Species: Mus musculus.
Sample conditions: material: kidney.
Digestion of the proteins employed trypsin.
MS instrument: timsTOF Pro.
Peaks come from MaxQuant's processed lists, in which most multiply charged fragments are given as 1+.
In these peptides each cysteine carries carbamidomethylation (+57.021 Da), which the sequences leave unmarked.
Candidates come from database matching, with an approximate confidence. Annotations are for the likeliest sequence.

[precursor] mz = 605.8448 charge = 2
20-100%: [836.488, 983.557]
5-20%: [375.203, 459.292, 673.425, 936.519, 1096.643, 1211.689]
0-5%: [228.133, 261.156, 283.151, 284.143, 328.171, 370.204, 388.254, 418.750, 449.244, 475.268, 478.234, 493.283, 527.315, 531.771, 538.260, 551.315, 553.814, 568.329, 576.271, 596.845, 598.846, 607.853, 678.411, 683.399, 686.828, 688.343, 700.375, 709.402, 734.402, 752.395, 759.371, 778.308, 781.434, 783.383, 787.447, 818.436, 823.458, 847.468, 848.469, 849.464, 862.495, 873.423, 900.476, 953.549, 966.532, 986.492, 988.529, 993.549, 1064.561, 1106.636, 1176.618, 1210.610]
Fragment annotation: {"983.557": "y7+", "836.488": "y6+", "673.425": "y5+", "375.203": "b3+", "1096.643": "y8+", "459.292": "y4+", "936.519": "b7+", "228.133": "b2+", "966.532": "y7-NH3+", "752.395": "b5+", "418.750": "y6++", "388.254": "y3+", "596.845": "parent-H2O++", "1064.561": "b8+", "527.315": "int K[+86.0368]AIQ", "538.260": "b4+"}
Best candidate: NIFYK[+86.0368]AIQK [high]
Formula: C58H91N13O15; Theoretical neutral mass: 1209.6758 Da; Intensity explained: 69%; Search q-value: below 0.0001; Protein match: Lanosterol 14-alpha demethylase (Cyp51a1, Q8K0C4); Species: Mus musculus; Neutral mass: 1209.675 Da; Residues whose order the peaks leave open: none